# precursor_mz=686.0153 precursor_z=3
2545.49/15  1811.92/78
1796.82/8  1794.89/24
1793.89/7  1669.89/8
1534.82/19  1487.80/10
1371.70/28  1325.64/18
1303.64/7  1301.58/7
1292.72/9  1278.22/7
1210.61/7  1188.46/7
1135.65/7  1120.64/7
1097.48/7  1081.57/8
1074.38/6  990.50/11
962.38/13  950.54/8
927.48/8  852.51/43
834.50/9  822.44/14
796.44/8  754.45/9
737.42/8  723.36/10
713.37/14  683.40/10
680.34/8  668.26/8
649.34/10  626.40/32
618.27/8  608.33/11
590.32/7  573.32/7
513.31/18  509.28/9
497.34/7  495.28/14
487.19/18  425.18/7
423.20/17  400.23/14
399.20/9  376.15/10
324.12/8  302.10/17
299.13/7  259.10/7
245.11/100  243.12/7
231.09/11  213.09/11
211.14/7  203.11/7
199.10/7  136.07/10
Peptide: LPNPSVDVKGIGDELYNPE, 99%
Explained intensity: 46%; Bond coverage: 10 of 18; From protein: Polyamine-transporting ATPase 13A3 (ATP13A3, Q9H7F0)
Labelled peaks: [(245.11, "y2"), (1811.92, "b17"), (1794.89, "b17-NH3"), (1534.82, "b15"), (302.10, "GDE internal"), (400.23, "DVKG internal"), (822.44, "b8"), (495.28, "b10-H2O²⁺"), (608.33, "b6"), (990.50, "b10-NH3"), (723.36, "b7"), (136.07, "imm(Y)"), (1292.72, "b13"), (509.28, "b5"), (950.54, "b9"), (680.34, "precursor-NH3³⁺"), (618.27, "y5-NH3"), (590.32, "b6-H2O"), (1793.89, "b17-H2O"), (299.13, "NPS internal"), (211.14, "b2"), (1120.64, "b11")]

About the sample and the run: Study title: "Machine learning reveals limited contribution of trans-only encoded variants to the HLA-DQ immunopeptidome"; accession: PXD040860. This one is from Homo sapiens. Sample conditions: run type: fraction series; strain: IHW09023; material: HLA-homozygous B lymphoblastoid cells; medium: RPMI with 15% fetal bovine serum and sodium pyruvate; extract: HLA-DQ-bound peptides (SPVL3 antibody affinity eluate); fraction: RP-HPLC fraction 22. Enzyme field: none; sample not digested. Acquisition instrument: TripleTOF 5600.